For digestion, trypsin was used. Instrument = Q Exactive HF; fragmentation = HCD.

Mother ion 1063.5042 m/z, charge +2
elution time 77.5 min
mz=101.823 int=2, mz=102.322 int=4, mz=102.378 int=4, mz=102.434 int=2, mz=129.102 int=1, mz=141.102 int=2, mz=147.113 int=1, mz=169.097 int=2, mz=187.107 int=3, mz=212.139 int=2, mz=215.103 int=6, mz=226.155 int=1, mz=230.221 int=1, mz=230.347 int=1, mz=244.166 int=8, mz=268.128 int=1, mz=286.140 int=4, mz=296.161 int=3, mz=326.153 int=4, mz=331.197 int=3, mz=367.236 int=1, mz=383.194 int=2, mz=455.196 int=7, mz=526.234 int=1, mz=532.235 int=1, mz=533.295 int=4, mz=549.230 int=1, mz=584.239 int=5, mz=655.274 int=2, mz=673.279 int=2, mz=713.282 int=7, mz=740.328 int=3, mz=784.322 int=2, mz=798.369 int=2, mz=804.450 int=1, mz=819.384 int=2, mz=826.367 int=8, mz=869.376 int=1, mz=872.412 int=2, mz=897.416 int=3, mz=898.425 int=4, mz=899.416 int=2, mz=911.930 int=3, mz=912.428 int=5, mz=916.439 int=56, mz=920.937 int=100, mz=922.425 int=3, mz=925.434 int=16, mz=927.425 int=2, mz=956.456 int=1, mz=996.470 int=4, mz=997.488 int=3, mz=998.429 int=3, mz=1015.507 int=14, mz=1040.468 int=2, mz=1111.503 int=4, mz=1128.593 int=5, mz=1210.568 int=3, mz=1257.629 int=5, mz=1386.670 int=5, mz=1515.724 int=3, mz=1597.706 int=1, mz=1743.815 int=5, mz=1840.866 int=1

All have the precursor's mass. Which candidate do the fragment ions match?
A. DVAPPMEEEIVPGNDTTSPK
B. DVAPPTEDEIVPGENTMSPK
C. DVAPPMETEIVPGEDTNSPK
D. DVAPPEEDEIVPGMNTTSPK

Option A, DVAPPMEEEIVPGNDTTSPK.

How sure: almost certain
Peaks accounted for: 129.102 is y1-H2O, 141.102 is internal-AP-CO, 147.113 is y1, 169.097 is internal-AP, 187.107 is a2, 215.103 is b2, 226.155 is y2-H2O, 244.166 is y2, 268.128 is b3-H2O, 286.140 is b3, 326.153 is internal-PPM, 331.197 is y3, 367.236 is internal-IVPG, 383.194 is b4, 455.196 is internal-PPME, 533.295 is y5, 584.239 is internal-PPMEE, 713.282 is internal-PPMEEE, 740.328 is b7, 819.384 is y8, 869.376 is b8, 872.412 is y16(2+), 898.425 is y9-H2O, 899.416 is y9-NH3, 911.930 is y17-H2O(2+), 912.428 is y17-NH3(2+), 916.439 is y9, 920.937 is y17(2+), 956.456 is y18(2+), 997.488 is y10-H2O, 998.429 is b9, 1015.507 is y10, 1111.503 is b10, 1128.593 is y11, 1210.568 is b11, 1257.629 is y12, 1386.670 is y13, 1515.724 is y14, 1743.815 is y16, 1840.866 is y17